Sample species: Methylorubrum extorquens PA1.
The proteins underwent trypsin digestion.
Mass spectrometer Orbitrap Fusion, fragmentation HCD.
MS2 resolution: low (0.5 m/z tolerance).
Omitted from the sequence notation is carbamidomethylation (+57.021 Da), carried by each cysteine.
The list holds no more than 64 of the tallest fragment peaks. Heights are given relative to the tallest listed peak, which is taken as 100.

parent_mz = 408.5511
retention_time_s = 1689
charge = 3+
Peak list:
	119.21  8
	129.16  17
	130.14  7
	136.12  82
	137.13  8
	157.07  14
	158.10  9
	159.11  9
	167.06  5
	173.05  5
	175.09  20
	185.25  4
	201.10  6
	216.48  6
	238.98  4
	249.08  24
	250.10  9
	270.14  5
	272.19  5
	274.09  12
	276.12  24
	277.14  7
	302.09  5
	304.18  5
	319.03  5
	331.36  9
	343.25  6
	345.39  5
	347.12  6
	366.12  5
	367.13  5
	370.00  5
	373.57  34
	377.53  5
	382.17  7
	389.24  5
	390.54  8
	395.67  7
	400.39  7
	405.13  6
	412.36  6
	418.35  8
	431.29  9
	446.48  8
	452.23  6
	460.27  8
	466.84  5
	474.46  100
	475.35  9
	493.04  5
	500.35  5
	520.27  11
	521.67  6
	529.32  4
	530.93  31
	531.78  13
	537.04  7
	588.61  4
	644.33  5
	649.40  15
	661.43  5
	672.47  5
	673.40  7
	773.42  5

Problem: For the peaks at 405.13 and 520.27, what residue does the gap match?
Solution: The gap is 115.14, which matches aspartate (D), residue mass 115.03.

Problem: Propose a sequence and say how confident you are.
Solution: {"YLSALRDETR": "99%"}

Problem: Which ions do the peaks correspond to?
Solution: 136.12 Imm-Y, 157.07 y(1)-18, 175.09 y(1), 249.08 a(2), 276.12 y(2), 405.13 y(3), 474.46 y(8)^2, 520.27 y(4), 530.93 y(9)^2

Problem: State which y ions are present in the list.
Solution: y1, y2, y3, y4, y8 and y9.

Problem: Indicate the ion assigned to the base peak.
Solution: Peak m/z 474.46 -> y(8)^2: the last 8 residues (SALRDETR), charge 2+.

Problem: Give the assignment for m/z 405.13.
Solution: You are looking at y(3) at m/z 405.13, which corresponds to the last 3 residues (ETR), charge 1+.